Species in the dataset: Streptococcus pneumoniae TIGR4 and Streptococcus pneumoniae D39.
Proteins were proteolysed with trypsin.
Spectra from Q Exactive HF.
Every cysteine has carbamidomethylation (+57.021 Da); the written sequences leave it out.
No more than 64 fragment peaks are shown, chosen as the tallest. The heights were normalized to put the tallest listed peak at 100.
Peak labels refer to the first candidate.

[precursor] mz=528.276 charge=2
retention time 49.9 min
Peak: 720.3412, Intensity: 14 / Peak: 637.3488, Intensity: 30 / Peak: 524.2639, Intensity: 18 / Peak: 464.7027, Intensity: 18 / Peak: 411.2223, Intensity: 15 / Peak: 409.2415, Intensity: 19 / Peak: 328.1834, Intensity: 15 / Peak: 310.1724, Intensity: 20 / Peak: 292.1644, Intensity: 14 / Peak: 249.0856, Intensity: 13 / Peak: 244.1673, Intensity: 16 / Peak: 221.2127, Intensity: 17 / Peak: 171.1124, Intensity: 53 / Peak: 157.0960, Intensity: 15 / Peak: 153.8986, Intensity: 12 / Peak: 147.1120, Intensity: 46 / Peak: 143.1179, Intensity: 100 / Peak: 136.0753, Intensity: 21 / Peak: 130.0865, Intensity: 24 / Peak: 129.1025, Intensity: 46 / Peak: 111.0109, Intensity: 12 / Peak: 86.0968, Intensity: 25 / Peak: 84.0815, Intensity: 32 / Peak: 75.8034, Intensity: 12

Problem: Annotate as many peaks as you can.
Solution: 147.1120: y1 | 310.1724: y2 | 409.2415: y3 | 524.2639: y4 | 637.3488: y5 | 171.1124: b2 | 129.1025: y1-H2O | 130.0865: y1-NH3 | 292.1644: y2-H2O | 143.1179: a2 | 244.1673: a3 | 328.1834: internal IDV | 84.0815: imm K-NH3 | 86.0968: imm L/I | 136.0753: imm Y

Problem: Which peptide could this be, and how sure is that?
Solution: VATM(+15.99)IDVYK
Reliability: 99%

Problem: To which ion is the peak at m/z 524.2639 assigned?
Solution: m/z 524.2639 = y4; the last 4 residues (DVYK), charge 1+.

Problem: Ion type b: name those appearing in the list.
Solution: b2.

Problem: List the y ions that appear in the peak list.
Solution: y1, y2, y3, y4 and y5.

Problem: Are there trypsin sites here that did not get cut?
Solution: No site was missed.